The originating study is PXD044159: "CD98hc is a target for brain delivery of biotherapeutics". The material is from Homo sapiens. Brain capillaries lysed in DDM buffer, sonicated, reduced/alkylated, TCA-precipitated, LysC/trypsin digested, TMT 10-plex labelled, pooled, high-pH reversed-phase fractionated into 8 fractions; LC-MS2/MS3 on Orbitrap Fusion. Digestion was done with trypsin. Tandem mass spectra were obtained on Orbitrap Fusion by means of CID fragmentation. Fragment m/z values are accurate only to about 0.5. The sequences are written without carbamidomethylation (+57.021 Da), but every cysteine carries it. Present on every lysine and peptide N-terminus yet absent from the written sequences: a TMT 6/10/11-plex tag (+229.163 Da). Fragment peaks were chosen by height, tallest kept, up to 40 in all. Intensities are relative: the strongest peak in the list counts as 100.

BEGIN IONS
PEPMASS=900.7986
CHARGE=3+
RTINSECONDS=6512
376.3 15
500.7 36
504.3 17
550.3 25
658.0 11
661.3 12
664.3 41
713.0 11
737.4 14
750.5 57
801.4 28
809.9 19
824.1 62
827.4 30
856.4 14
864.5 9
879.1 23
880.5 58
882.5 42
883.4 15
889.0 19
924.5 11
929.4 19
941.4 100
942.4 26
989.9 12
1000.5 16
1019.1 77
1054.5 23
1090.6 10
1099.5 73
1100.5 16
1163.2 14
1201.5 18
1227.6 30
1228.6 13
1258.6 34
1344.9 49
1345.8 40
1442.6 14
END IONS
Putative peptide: SDQLQQAVQSQGFINYCQK
ID confidence: 0.99
Modifications: only the fixed ones
Elemental formula: C111[13C]8H188N30[15N]2O37S
Calculated monoisotopic mass: 2699.3743 Da
Error: -0.1 ppm
Matched intensity: 71%
Backbone bonds with an ion: 13 of 18
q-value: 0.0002
Species: Homo sapiens
Precursor neutral mass: 2699.374 Da
Stretches of unproven order: S1-Q6
Ion assignments: {"y1+": 376.3, "y2+": 504.3, "b8++": 550.3, "b10++": 658.0, "y3+": 664.3, "b11-H2O++": 713.0, "y10++": 737.4, "b12++": 750.5, "b5+ or y11++": 801.4, "b13++": 824.1, "y4+": 827.4, "b14++": 880.5, "b6+": 929.4, "y5+": 941.4, "y5+ M+1": 942.4, "b7+": 1000.5, "b16++": 1019.1, "y6+": 1054.5, "b8+ or b17++": 1099.5, "b18++": 1163.2, "y7+": 1201.5, "b9+": 1227.6, "b9+ M+1": 1228.6, "y8+": 1258.6, "b11+": 1442.6}